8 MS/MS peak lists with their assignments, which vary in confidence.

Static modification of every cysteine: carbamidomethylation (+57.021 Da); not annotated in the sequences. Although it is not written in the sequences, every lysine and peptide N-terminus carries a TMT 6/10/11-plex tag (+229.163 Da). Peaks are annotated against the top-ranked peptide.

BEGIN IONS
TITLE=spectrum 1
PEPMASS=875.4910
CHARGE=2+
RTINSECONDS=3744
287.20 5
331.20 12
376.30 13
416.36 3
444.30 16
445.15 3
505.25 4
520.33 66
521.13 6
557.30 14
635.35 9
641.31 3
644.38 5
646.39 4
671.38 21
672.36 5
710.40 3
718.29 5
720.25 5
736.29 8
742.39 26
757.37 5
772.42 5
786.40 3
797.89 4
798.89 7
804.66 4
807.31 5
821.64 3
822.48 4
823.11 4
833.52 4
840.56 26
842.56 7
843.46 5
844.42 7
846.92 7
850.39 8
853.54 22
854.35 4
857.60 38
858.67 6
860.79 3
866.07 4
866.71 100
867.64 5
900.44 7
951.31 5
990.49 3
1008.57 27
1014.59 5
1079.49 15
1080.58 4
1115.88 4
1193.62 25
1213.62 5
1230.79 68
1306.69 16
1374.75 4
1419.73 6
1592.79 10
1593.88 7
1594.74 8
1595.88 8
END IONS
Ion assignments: parent-18^2 (866.71) | b10 (1230.79) | y3 (520.33) | y8 (1008.57) | b5 (742.39) | y10 (1193.62) | b4 (671.38) | b2 (444.30) | y11 (1306.69) | y9 (1079.49) | b3 (557.30) | y1 (376.30) | b1 (331.20) | y4 (635.35) | y6 (850.39) | y5 (736.29) | b7 (900.44) | y3 iso1 (521.13) | y12 (1419.73) | b4 iso1 (672.36) | b8 (1014.59) | y5-18 (718.29) | b10-17 (1213.62) | b12 (1374.75) | y9 iso1 (1080.58) | y12^2 (710.40) | a2 (416.36) | y8-18 (990.49) | b2 iso1 (445.15)
Peptide: TILNAGTNTDGSK
P(correct): 0.99

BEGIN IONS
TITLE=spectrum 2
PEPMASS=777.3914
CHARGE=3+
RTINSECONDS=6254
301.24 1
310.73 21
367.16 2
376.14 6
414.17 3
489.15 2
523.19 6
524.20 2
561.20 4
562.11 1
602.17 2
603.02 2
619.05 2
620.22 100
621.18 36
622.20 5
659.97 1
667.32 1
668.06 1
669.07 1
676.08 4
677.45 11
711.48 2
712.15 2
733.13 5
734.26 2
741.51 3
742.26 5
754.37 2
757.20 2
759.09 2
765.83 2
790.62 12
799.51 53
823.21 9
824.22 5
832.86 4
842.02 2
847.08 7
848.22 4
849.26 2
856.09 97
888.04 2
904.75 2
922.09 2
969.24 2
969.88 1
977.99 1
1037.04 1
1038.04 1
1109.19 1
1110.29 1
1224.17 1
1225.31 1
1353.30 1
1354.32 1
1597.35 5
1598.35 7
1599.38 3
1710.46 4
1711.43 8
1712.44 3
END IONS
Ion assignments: y3 (620.22) | b13^2 (856.09) | b12^2 (799.51) | y3 iso1 (621.18) | y3^2 (310.73) | b12-18^2 or b12-17^2 (790.62) | b10^2 (677.45) | b5 (823.21) | y2 (523.19) | y1 (376.14) | b5 iso1 (824.22) | b12 (1597.35) | b3 (561.20) | b13 (1710.46) | b4 (676.08) | b11^2 (741.51) | b2 (414.17) | y2 iso1 (524.20) | b3 iso1 (562.11)
Peptide: ALFDFN(+0.98)GNDEEDLPFK
P(correct): 0.75
Other contenders: ALFDFNGN(+0.98)DEEDLPFK, 0.20

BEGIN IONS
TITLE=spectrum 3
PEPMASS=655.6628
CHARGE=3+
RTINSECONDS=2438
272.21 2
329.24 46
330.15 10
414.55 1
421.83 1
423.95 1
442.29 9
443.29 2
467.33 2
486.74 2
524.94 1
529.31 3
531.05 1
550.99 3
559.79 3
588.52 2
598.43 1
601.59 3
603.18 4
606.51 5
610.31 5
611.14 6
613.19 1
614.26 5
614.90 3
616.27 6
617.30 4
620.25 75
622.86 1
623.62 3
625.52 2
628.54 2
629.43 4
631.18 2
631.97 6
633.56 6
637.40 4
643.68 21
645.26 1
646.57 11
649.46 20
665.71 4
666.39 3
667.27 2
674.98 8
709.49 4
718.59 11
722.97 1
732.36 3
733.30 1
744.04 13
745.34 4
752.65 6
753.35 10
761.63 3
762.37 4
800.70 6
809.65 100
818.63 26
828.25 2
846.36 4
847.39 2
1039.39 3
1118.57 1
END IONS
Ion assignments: b14-18^2 (809.65) | y3 (329.24) | b14^2 (818.63) | parent-18^3 (649.46) | b12^2 (718.59) | b13-18^2 or b13-17^2 (753.35) | y4 (442.29) | b11^2 (674.98) | b10^2 (610.31) | y7 (745.34) | b12-18^2 (709.49) | y5 (529.31) | b4 (732.36) | y4 iso1 (443.29) | b4 iso1 (733.30)
Peptide: M(+15.99)QQVGGSGQTESSLPGR isolated at M+1
P(correct): 0.99

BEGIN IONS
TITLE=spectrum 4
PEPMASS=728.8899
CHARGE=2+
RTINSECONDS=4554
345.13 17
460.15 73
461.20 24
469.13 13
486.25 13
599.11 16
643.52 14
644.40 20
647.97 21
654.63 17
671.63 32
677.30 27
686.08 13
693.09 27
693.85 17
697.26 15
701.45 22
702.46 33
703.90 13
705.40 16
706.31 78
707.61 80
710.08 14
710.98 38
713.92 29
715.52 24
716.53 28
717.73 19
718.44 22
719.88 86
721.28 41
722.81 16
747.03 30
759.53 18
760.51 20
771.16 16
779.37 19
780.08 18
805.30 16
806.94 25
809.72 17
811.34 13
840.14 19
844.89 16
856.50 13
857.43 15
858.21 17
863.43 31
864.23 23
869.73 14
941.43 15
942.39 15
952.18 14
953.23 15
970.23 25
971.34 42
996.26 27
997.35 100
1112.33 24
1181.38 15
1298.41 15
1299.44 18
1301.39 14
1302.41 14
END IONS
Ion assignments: b2 (460.15) | y8 (996.26) | b6 (970.23) | b2 iso1 (461.20) | b1 (345.13) | y5 (599.11) | b6-18 (952.18) | y4-17 (469.13) | y6 (686.08) | y4 (486.25)
Peptide: DDYFSLPITR isolated at M+1
P(correct): 0.45

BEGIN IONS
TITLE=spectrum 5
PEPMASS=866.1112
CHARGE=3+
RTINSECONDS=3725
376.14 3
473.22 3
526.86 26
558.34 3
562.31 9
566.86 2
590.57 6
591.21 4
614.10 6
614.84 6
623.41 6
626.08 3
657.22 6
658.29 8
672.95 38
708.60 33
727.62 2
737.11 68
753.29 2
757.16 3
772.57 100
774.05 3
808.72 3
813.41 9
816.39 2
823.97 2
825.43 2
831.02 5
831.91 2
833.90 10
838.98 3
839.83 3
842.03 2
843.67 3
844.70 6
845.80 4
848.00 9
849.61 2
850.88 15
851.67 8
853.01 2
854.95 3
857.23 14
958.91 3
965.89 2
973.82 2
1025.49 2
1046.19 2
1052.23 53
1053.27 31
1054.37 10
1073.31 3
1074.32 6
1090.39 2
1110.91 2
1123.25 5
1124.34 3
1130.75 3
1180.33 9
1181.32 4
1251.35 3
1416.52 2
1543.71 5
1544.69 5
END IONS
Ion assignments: b14^2 (772.57) | b13^2 (737.11) | y7 (1052.23) | b11^2 (672.95) | b12^2 (708.60) | y7 iso1 (1053.27) | y7^2 (526.86) | y9 (1180.33) | y8^2 (562.31) | b10^2 (623.41) | b14 iso1 (1544.69) | b14 (1543.71) | y9 iso1 (1181.32) | b3 (558.34) | y1 (376.14)
Peptide: QVTTSGEISLVAGAPSGCDCK isolated at M+1
P(correct): 0.90

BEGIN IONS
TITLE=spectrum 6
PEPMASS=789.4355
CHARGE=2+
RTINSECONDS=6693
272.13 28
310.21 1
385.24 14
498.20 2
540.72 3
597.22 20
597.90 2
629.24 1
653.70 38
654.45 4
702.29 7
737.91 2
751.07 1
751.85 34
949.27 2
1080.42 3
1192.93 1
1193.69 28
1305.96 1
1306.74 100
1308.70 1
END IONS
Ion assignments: b9 (1306.74) | b8 (1193.69) | y3 (272.13) | y4 (385.24) | b7 (1080.42) | b7^2 (540.72) | y5 (498.20)
Peptide: LAMQEFMILPVG
P(correct): 0.90

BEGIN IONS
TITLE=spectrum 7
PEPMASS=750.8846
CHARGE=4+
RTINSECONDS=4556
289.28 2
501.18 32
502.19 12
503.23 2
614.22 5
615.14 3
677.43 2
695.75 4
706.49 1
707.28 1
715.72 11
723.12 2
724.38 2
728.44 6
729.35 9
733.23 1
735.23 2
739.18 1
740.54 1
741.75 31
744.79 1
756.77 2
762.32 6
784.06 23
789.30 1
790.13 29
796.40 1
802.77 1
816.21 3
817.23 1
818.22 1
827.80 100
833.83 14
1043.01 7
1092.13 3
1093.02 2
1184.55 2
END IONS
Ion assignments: y4 (501.18) | y19-18^3 (741.75) | y4 iso1 (502.19) | y18^3 (715.72) | b17^2 (1043.01) | y5 (614.22) | b18^2 (1092.13) | y7 (816.21) | y2 (289.28) | y7 iso1 (817.23)
Peptide: VSSSPAPAVSWLYHNEEVTTIPDNR isolated at M+2
P(correct): 0.85

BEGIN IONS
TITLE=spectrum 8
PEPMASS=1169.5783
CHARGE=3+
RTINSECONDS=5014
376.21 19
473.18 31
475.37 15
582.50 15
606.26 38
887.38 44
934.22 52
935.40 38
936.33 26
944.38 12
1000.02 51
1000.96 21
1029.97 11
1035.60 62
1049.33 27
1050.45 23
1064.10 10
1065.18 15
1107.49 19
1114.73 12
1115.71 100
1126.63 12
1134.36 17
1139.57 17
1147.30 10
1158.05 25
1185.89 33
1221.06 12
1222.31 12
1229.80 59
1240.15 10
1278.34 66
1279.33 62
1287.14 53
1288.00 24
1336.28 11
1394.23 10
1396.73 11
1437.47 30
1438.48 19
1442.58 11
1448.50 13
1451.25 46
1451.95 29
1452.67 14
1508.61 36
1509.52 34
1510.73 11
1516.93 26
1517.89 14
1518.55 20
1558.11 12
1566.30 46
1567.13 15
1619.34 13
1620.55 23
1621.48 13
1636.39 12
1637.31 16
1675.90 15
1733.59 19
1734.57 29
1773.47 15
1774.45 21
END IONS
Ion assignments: -
Peptide: no peptide assigned

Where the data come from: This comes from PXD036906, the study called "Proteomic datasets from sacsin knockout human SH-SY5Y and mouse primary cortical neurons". Species sampled: Mus musculus. The study asks how loss of sacsin, the protein mutated in the inherited cerebellar ataxia ARSACS, causes cellular deficits. Sacsin knockout and wild type human SH-SY5Y cells and mouse primary cortical neurons were profiled by proteome, phosphoproteome, kinome and surfaceome analyses. The single run here is a TMT-multiplexed primary neuron proteome search result that combines both genotypes. Proteins were subjected to digestion with trypsin. Precursor fragmentation: CID. Expect fragment mass errors of up to 0.5 m/z.